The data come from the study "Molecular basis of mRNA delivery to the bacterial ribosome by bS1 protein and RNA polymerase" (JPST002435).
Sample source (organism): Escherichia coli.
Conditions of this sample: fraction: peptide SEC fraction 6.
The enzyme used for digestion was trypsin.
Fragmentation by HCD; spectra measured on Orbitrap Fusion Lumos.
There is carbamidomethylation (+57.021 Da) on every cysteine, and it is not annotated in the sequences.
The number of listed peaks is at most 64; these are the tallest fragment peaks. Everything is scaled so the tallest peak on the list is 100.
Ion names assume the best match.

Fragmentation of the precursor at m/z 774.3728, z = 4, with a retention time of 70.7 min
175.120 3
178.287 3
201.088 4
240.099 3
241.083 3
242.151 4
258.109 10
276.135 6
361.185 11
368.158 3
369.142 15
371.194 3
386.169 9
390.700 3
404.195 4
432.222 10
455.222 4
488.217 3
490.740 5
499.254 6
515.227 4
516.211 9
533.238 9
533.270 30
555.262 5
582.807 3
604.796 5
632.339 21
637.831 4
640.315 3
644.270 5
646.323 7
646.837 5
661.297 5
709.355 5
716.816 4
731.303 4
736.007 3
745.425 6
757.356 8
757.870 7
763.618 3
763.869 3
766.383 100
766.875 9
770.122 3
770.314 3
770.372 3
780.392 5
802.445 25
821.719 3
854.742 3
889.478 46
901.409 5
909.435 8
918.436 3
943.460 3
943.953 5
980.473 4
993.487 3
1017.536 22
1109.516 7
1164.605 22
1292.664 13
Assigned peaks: 175.120: y1+ | 361.185: y3+ | 432.222: y4+ | 533.270: y5+ | 632.339: y6+ | 745.425: y7+ | 802.445: y8+ | 889.478: y9+ | 1017.536: y10+ | 1164.605: y11+ | 582.807: y11++ | 1292.664: y12+ | 646.837: y12++ | 943.953: y17++ | 993.487: y18++ | 709.355: b6+ | 780.392: b7+ | 390.700: b7++ | 909.435: b8+ | 455.222: b8++ | 980.473: b9+ | 490.740: b9++ | 1109.516: b10+ | 555.262: b10++ | 604.796: b11++ | 640.315: b12++ | 637.831: y12-H2O++ | 770.122: p-NH3++++ | 201.088: internal EA | 240.099: internal AGE-H2O | 242.151: internal IQ | 258.109: internal AGE | 276.135: internal QF | 371.194: internal EIQ | 404.195: internal QFQ | 770.372: p-NH3++++ isotope
Putative IDs:
1) HEIISEAEAEVAEIQEQFQSGLVTAGER + an aluminium ion in place of three protons (+23.958 Da) (site open) | 0.90
Protein match: DNA-directed RNA polymerase subunit beta' (rpoC, P0A8T8); Measured neutral mass: 3093.462 Da